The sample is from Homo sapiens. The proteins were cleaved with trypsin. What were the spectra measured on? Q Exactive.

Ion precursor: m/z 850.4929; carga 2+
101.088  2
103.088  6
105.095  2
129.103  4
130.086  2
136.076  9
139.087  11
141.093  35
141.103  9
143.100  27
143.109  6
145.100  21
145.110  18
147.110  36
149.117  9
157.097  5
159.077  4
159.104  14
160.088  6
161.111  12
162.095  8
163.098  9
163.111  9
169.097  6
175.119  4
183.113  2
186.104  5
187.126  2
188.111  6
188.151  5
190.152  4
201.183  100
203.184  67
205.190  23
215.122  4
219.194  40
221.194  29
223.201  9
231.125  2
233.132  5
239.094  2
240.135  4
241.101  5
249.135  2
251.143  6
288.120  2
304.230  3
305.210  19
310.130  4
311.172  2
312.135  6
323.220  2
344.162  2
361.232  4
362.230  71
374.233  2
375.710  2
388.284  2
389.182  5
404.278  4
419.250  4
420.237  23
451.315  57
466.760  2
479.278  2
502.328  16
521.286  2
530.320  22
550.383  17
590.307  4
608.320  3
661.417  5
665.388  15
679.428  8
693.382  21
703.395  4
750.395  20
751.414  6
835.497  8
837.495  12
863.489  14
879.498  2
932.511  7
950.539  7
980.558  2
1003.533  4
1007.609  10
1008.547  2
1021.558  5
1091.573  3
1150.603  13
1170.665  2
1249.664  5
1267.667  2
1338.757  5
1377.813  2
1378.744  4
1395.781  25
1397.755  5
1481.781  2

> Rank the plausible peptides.
[iTRAQ8plex]-GPAYGLSAEVK[iTRAQ8plex]
Chance of being right: 0.99

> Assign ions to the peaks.
Imm-Y (136.076), internal SAE (288.120), intact tag (305.210), b1 (362.230), internal PAYG (389.182), y5²⁺ (419.250), y1 (451.315), a3 (502.328), b3 (530.320), y2 (550.383), y3-H2O (661.417), a4 (665.388), y3 (679.428), b4 (693.382), b5 (750.395), a6 (835.497), y5 (837.495), b6 (863.489), b7-H2O (932.511), b8-H2O (1003.533), y7 (1007.609), b8 (1021.558), b9 (1150.603), y8 (1170.665), b10 (1249.664), y10 (1338.757)

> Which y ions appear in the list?
y1, y2, y3, y5, y7, y8 and y10.

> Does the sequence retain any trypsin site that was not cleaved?
No, none.